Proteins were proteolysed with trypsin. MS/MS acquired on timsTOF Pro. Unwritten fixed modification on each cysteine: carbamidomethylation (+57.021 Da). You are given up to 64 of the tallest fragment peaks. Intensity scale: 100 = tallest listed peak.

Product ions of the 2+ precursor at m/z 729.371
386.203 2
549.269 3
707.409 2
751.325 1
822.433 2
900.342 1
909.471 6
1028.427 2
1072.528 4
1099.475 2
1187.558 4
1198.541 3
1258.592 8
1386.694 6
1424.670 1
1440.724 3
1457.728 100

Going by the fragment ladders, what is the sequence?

With a charge of 2+, the precursor at m/z 729.371 amounts to 1456.727 Da as a neutral molecule.

The y series is read from the C-terminus and starts from water plus a proton (19.018):
y ion 707.409: +688.391 = an unassigned stretch
y ion 822.433: +115.024 = D
y ion 909.471: +87.038 = S
y ion 1072.528: +163.057 = Y
y ion 1187.558: +115.030 = D
y ion 1258.592: +71.034 = A
y ion 1386.694: +128.102 = K
Delta (MH+ - last y): 71.04 = A

b series read N-terminus first; origin at a proton (1.007):
b ion 386.203: +385.196 = an unassigned stretch
b ion 549.269: +163.066 = Y
b ion 751.325: +202.056 = a gap that fits D + S (order open)
b ion 1028.427: +277.102 = a gap that fits N + Y (order open)
b ion 1099.475: +71.048 = A
b ion 1198.541: +99.066 = V
From the final b ion to the whole peptide (MH+ minus water): 241.18 = a gap that fits K + L/I (order open)

Sequence with mass gaps: AKADYSD<gap 277.102>AV<gap 241.18>.

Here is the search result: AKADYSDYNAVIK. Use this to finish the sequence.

- YN: calculated 277.106, observed 277.102
- IK: calculated 241.179, observed 241.18
The peptide's calculated mass is 1456.720 Da.

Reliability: 99%
Fragment matches: 386.203 b4, 549.269 b5, 707.409 y6, 751.325 b7, 822.433 y7, 909.471 y8, 1028.427 b9, 1072.528 y9, 1099.475 b10, 1187.558 y10, 1198.541 b11, 1258.592 y11, 1386.694 y12, 1457.728 precursor